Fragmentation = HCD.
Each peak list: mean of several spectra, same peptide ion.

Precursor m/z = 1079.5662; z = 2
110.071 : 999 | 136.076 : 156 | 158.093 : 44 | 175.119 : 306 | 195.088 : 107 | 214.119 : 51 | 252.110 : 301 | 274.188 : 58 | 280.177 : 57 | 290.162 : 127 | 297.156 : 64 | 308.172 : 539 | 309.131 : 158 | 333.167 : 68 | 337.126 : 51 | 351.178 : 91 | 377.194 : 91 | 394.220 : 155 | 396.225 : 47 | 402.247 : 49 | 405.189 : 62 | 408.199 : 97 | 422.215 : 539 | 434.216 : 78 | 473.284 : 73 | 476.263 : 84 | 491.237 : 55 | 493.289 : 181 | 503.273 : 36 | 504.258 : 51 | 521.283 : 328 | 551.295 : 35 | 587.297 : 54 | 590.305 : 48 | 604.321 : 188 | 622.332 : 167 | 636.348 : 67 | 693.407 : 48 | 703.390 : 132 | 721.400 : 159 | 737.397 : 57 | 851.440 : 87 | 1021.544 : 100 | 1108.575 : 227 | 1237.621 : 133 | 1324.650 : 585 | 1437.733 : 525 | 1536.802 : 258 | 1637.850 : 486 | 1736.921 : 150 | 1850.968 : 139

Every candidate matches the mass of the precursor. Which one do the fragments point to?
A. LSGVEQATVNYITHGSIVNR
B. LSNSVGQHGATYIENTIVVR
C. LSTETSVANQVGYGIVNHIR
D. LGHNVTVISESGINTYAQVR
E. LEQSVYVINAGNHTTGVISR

LGHNVTVISESGINTYAQVR, option D. Number of matched b and y ions: 2 for A, 3 for B, 1 for C, 21 for D and 2 for E.

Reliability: 0.99
Assigned peaks:
110.071: immonium H
136.076: immonium Y
158.093: y1-NH3
175.119: y1
195.088: internal GH
214.119: internal NV
252.110: internal HN
274.188: y2
280.177: a3
290.162: b3-H2O
308.172: b3
309.131: internal GHN
351.178: internal HNV
394.220: a4
402.247: y3
405.189: b4-NH3
408.199: internal GHNV
422.215: b4
473.284: y4
493.289: a5
503.273: b5-H2O
504.258: b5-NH3
521.283: b5
604.321: b6-H2O
622.332: b6
636.348: y5
693.407: a7
703.390: b7-H2O
721.400: b7
737.397: y6
851.440: y7
1021.544: y9
1108.575: y10
1237.621: y11
1324.650: y12
1437.733: y13
1536.802: y14
1637.850: y15
1736.921: y16
1850.968: y17